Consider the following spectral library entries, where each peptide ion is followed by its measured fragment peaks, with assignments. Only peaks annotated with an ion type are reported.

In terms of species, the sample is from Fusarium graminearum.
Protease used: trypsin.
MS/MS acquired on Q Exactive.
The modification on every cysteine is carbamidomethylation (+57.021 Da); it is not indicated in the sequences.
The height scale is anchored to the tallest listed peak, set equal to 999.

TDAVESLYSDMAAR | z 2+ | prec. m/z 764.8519
136.076 132 <Imm-Y>
143.118 134 <internal AV-CO>
171.113 95 <internal AV>
173.129 43 <internal SL-CO>
175.120 173 <y1>
187.072 46 <internal DA>
189.087 113 <a2>
201.124 79 <internal SL>
217.082 673 <b2>
229.120 63 <internal VE>
246.157 39 <y2>
270.109 51 <b3-H2O>
286.141 46 <internal DAV>
288.119 999 <b3>
317.194 42 <y3>
359.196 124 <a4>
369.178 58 <b4-H2O>
387.188 142 <b4>
448.234 287 <y4>
488.237 34 <a5>
516.229 37 <b5>
563.266 79 <y5>
650.295 296 <y6>
813.358 699 <y7>
926.441 227 <y8>
1013.476 649 <y9>
1124.506 123 <y10-H2O>
1142.519 809 <y10>
1241.582 137 <y11>
1312.622 70 <y12>
Conf.: confident

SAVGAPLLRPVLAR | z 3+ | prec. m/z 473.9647
112.088 15 <Imm-R-NH3>
129.103 33 <internal VG-CO>
131.082 354 <a2>
143.118 29 <internal AV-CO>
157.098 66 <internal VG>
157.110 11 <y1-H2O>
158.093 16 <y1-NH3>
159.077 201 <b2>
169.098 12 <internal AP>
169.134 11 <internal PV-CO>
171.113 13 <internal AV>
175.120 148 <y1>
183.150 47 <internal PL-CO>
197.130 11 <internal PV>
211.145 40 <internal PL>
226.119 28 <internal GAP>
228.134 28 <internal AVG>
229.131 14 <y2-NH3>
258.145 26 <b3>
412.777 25 <y7++>
467.964 12 <precursor-H2O+++>
469.318 36 <y8++>
509.333 102 <y9-NH3++>
517.847 308 <y9++>
544.854 19 <y10-NH3++>
553.365 78 <y10++>
555.362 79 <y5>
581.876 999 <y11++>
631.411 524 <y12++>
666.928 33 <y13++>
676.456 13 <internal PLLRPV>
694.440 40 <y6-NH3>
807.523 53 <y7-NH3>
920.608 33 <y8-NH3>
1017.667 35 <y9-NH3>
Conf.: confident